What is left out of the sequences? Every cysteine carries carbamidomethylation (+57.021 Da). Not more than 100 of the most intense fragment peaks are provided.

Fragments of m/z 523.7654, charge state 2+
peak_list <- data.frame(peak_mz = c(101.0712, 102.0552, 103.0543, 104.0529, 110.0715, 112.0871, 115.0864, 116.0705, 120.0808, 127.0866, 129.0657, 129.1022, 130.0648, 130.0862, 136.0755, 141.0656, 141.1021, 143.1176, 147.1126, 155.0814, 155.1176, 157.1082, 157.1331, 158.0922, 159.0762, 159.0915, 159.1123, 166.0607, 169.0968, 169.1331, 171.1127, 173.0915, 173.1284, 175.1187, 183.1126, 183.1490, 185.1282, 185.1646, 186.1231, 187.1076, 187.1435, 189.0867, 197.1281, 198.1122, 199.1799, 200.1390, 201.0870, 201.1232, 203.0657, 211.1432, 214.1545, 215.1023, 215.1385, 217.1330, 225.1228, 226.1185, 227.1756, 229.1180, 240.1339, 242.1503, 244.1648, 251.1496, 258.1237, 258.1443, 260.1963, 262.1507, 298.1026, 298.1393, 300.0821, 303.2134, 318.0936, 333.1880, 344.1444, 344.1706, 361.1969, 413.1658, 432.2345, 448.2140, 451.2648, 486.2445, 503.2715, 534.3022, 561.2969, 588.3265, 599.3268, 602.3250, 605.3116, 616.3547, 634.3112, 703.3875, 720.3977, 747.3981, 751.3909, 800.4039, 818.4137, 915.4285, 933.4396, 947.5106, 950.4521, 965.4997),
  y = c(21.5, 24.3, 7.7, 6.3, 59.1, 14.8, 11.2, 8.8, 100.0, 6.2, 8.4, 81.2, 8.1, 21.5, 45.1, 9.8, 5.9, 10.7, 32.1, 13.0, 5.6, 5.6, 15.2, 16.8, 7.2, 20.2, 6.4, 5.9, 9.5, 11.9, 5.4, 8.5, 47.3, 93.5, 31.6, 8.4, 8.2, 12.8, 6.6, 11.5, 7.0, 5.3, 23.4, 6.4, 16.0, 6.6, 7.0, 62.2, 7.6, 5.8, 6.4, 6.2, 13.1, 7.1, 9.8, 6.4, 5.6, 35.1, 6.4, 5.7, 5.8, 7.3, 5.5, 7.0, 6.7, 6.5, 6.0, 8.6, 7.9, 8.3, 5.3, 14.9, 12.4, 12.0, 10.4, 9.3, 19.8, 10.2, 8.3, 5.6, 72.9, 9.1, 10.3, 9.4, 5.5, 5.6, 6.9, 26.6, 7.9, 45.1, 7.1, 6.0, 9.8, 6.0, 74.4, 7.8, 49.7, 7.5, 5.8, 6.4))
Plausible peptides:
* LDDSLAAWR (confidence 0.99)
PTMs: none; Calculated monoisotopic mass: 1045.5193 Da; Mass error: -2.9 ppm; Bond coverage: 8 of 8; Order not shown by the fragments: none
What each peak is: 175.12 y1; 818.41 y7; 503.27 y4; 201.12 a2; 933.44 y8; 703.39 y6; 229.12 b2; 616.35 y5; 159.09 W immonium; 432.23 y3; 158.09 y1-NH3; 112.09 R-NH3 immonium; 344.14 b3; 344.17 y2-NH3; 361.20 y2; 413.17 b4-H2O; 300.08 DDS-H2O internal; 915.43 y8-H2O; 800.40 y7-H2O; 157.11 y1-H2O; 486.24 y4-NH3; 599.33 y5-NH3; 318.09 DDS internal

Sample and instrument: The sample material stems from Mus musculus. Protease for the digest: trypsin. Which instrument and fragmentation? Q Exactive HF and HCD.